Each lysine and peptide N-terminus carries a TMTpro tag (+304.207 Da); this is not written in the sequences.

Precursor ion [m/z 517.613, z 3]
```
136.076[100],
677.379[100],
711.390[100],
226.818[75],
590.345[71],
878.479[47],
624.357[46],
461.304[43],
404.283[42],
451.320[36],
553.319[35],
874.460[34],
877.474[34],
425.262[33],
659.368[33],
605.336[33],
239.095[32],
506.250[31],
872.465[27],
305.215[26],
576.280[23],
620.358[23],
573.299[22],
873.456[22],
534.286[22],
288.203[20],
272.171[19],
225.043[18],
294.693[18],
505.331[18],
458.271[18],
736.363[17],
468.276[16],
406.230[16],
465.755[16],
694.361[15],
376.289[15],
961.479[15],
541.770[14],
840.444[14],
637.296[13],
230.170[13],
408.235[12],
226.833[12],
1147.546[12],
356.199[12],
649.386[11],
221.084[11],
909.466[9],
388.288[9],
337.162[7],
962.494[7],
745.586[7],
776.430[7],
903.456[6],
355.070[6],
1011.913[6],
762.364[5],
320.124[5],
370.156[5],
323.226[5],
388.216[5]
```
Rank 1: VGESYSAQHIR
Chance of being right: 0.99
Competing matches: none found
Share of listed intensity explained: 53%
Protein: Outer membrane protein assembly factor BamA (Bd1493, Q6MMX9)
Precursor neutral mass: 1549.817 Da
Interpreted peaks: 136.08 Y immonium, 677.38 b4, 711.39 y6, 590.35 b3, 624.36 y5, 461.30 b2, 404.28 b1, 553.32 y4, 874.46 y7, 425.26 y3, 659.37 b4-H2O, 305.22 tag ion, 288.20 y2, 694.36 y6-NH3, 376.29 a1, 961.48 y8, 840.44 b5, 408.24 y3-NH3, 1147.55 y10, 356.20 y6++, 649.39 a4, 909.47 b6-H2O, 337.16 int AQH

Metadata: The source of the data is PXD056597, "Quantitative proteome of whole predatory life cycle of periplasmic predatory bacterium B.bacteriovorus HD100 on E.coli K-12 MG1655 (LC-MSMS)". Source organism: Bdellovibrio bacteriovorus HD100. Sample conditions: strain: HD100 and K-12 MG1655; material: cell pellet; genotype: wild type; medium: Ca/HEPES buffer. Proteins were subjected to digestion with trypsin. Spectra were acquired on Orbitrap Fusion Lumos.